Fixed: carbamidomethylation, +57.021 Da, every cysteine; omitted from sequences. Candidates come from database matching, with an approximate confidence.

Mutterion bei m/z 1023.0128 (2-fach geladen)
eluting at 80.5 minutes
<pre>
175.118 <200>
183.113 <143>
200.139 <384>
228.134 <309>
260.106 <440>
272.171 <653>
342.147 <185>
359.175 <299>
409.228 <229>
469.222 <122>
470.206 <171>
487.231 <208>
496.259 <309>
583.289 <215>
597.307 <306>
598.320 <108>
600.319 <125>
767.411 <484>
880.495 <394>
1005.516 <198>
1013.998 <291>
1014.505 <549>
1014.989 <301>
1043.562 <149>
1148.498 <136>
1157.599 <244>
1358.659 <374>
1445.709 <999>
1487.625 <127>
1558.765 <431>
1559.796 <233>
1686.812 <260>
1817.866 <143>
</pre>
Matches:
  QVMQLSSNNYLGLTSHPR [high]
Error: -2.4 ppm | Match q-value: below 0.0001 | Protein: 8-amino-7-ketopelargonate synthase (BATR1942_06300, A0ABM5LWI7) | Protein's organism: Bacillus atrophaeus
Interpreted peaks:
175.118 → y1
200.139 → a2
228.134 → b2
260.106 → int(MQ)
272.171 → y2
342.147 → b3-NH3
359.175 → b3
409.228 → y3
469.222 → b4-H2O
470.206 → b4-NH3
487.231 → b4
496.259 → y4
583.289 → b5-NH3
597.307 → y5
600.319 → b5
767.411 → y7
880.495 → y8
1013.998 → precursor-H2O^2+
1014.505 → precursor-NH3^2+
1043.562 → y9
1148.498 → b10-NH3
1157.599 → y10
1358.659 → y12
1445.709 → y13
1817.866 → y16

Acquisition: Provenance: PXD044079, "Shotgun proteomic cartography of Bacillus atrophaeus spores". The sample was taken from Bacillus atrophaeus ATCC 9372. Sample details: strain: ATCC 9372; material: spores; extract: SDS-PAGE single band, trypsin digest. The proteins underwent trypsin digestion. Instrument of acquisition: Q Exactive HF.